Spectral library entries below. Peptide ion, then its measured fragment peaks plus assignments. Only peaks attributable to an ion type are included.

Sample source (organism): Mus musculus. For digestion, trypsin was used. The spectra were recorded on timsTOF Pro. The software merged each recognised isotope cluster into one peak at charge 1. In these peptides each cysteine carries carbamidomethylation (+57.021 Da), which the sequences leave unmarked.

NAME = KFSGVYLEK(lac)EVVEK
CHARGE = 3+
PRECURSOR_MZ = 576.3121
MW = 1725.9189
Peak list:
	258.14|3 "y2-H2O+"
	276.16|3 "y2+"
	328.19|4 "internal EVV"
	341.68|5 "b6++"
	375.22|18 "y3+"
	398.22|9 "b7++"
	402.23|10 "y6++"
	420.22|5 "b4+"
	459.21|3 "internal EK(lac)E"
	474.29|12 "y4+"
	491.30|5 "a5+"
	514.29|8 "y8-H2O++"
	519.29|32 "b5+"
	570.31|8 "parent-H2O+++"
	585.32|3 "y5-H2O+"
	603.33|32 "y5+"
	654.36|3 "y10++"
	664.34|4 "b6-H2O+"
	682.35|100 "b6+"
	778.43|3 "b7-NH3+"
	782.41|6 "b13-NH3++"
	795.44|56 "b7+"
	803.45|61 "y6+"
	914.48|9 "y7-H2O+"
	924.48|22 "b8+"
	932.49|26 "y7+"
	1045.58|20 "y8+"
	1124.59|18 "b9+"
	1190.63|11 "y9-H2O+"
	1253.63|20 "b10+"
	1352.71|19 "b11+"
	1451.79|10 "b12+"
	1580.83|10 "b13+"
	1598.82|4 "y13+"
	1726.93|23 "parent+"
Confidence in the match: 90%